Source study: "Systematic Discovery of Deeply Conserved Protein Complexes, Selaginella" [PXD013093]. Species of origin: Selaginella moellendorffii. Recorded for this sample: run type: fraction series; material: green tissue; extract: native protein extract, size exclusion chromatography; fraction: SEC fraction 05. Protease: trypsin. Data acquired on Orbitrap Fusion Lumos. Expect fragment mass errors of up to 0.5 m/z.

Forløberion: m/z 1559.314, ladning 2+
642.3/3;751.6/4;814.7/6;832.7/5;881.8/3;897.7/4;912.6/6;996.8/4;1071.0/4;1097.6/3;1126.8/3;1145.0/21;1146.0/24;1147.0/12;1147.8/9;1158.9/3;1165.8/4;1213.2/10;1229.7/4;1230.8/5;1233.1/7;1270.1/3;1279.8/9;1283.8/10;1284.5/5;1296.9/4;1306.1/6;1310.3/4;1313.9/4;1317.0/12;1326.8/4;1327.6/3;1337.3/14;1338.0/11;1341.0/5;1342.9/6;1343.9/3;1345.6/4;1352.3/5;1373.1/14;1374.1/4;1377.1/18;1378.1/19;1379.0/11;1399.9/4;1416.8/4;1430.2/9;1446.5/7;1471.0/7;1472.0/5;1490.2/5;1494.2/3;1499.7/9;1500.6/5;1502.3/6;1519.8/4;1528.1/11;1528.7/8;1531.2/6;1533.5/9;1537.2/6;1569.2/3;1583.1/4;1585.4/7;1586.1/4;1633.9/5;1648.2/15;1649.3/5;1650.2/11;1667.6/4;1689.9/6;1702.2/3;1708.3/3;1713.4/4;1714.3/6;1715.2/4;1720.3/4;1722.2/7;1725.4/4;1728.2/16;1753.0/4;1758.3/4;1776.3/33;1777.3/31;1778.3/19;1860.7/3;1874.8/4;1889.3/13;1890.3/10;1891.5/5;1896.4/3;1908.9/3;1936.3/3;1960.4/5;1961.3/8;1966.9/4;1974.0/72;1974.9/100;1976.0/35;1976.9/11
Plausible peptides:
1. LFNAPVGDSEQAIGAGTIGSSEAIM(+15.99)LAGLALK | 0.90
Matched intensity: 28%
Bond coverage: 11 of 31
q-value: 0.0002
Observed mass: 3116.613 Da
Order not fixed by the main ion series: L1-Q11, G19-S20, E22-I24, M25-K32
Peak identities: y(8)+ = 832.7, y(11)+ = 1146.0, y(11)+ M+1 = 1147.0, b(11)+ = 1158.9, b(12)+ = 1229.7, y(12)+ = 1233.1, b(13)+ = 1342.9, b(13)+ M+1 = 1343.9, y(14)+ = 1377.1, y(14)+ M+1 = 1378.1, b(14)+ = 1399.9, b(15)+ = 1471.0, b(15)+ M+1 = 1472.0, y(15)+ = 1490.2, b(16)+ = 1528.1, y(17)+ = 1648.2, y(17)+ M+1 = 1649.3, y(18)-NH3+ = 1702.2, y(19)-H2O+ = 1758.3, y(19)+ = 1776.3, y(19)+ M+1 = 1777.3, y(20)+ = 1889.3, y(20)+ M+1 = 1890.3, y(21)+ = 1960.4